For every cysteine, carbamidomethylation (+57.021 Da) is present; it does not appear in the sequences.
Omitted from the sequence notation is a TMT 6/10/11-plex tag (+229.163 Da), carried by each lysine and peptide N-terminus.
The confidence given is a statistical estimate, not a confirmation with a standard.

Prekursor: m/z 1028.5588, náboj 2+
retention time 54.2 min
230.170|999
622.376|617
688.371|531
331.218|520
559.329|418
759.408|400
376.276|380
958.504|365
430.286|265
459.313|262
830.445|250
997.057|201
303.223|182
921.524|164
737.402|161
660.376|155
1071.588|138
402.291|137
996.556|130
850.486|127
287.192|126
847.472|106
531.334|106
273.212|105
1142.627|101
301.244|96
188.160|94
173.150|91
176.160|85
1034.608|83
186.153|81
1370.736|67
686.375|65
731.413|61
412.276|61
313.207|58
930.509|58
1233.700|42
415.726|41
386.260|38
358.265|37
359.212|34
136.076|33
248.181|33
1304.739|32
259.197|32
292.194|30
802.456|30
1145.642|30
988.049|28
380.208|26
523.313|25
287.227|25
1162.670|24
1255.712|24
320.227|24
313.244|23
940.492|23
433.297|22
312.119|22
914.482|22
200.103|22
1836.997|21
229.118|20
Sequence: TVEEAAQLALDYM[Oxidation]K
Confidence: 0.99
PTMs: oxidation on M13; Theoretical neutral mass: 2055.0964 Da; Mass error: +3.2 ppm; Matched intensity: 85%; Backbone bonds with an ion: 13 of 13; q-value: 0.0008; Observed mass: 2055.103 Da
Explained peaks:
136.076,imm. Y
200.103,internal AQ
229.118,internal VE
230.170,intact tag
303.223,a1
331.218,b1
358.265,y1-H2O
376.276,y1
402.291,a2
412.276,b2-H2O
430.286,b2
459.313,y2-CH4SO
523.313,y2
531.334,a3
559.329,b3
622.376,y3-CH4SO
660.376,a4
686.375,y3
688.371,b4
731.413,a5
737.402,y4-CH4SO
759.408,b5
802.456,a6
830.445,b6
850.486,y5-CH4SO
914.482,y5
921.524,y6-CH4SO
930.509,a7
940.492,b7-H2O
958.504,b7
996.556,precursor-CH4SO^2
997.057,precursor-CH4SO^2 M+1
1034.608,y7-CH4SO
1071.588,b8
1142.627,b9
1162.670,y8-CH4SO
1233.700,y9-CH4SO
1255.712,b10
1304.739,y10-CH4SO
1370.736,b11

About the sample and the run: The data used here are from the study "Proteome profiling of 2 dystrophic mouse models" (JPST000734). Source organism: Mus musculus. The sample: strain: C57BL/6 background; material: tibialis anterior muscle; health: mixed: healthy and Duchenne muscular dystrophy models; time: 80 weeks of age; multiplexed genotypes: wild type, mdx, mdx52 (3 mice each); fraction: IEF fraction 25. Protease used: trypsin. The mass spectrometer used was Q Exactive, with HCD as the fragmentation method.